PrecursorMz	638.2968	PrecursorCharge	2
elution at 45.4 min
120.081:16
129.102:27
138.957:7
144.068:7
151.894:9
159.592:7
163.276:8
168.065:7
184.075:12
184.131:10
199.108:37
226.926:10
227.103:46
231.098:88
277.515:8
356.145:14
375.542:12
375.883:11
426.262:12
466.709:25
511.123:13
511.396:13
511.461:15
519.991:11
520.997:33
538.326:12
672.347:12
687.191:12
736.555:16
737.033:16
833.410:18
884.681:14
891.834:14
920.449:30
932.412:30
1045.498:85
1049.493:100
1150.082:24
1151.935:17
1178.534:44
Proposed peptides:
- PEESFARDLPD: almost certain, 99%
Modifications: none; Chemical formula: C55H82N14O21; Precursor error: +0.9 ppm; Cleavages seen: 6 of 10; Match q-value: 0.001; Protein: Reticulophagy regulator 3 (RETREG3, Q86VR2); Order not fixed by the main ion series: F5-D8, P10-D11
Peak identities:
y2 231.098
y7 833.410
y8 920.449
y9 1049.493
y10 1178.534
b2 227.103
b3 356.145
b8 932.412
b8++ 466.709
b9 1045.498
a2 199.108
F immonium 120.081

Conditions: Taxon: Homo sapiens. The peptides were analyzed without enzymatic digestion.